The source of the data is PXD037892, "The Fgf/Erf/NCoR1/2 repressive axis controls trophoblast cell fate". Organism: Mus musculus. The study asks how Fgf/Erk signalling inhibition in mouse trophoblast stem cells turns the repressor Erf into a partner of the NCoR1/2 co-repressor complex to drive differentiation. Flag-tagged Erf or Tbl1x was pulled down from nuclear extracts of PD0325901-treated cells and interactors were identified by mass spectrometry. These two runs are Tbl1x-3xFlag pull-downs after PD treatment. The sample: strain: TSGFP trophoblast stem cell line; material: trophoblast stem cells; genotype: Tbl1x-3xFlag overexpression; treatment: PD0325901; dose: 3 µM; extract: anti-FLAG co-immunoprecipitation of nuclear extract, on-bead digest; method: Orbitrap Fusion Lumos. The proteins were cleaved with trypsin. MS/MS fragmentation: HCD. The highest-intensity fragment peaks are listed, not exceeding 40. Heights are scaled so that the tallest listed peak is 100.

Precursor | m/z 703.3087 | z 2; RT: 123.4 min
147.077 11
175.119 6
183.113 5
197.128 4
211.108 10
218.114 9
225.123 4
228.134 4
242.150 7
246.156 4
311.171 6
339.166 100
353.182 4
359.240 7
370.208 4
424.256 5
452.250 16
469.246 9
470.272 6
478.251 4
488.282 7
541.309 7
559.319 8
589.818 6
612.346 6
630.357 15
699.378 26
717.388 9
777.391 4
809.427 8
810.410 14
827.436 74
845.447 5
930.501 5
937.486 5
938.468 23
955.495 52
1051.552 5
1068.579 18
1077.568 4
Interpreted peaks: y1 = 147.077, y2 = 218.114
Candidate: WEAVDESELEAQ
Assignment confidence: 40%
Precursor neutral mass: 1404.603 Da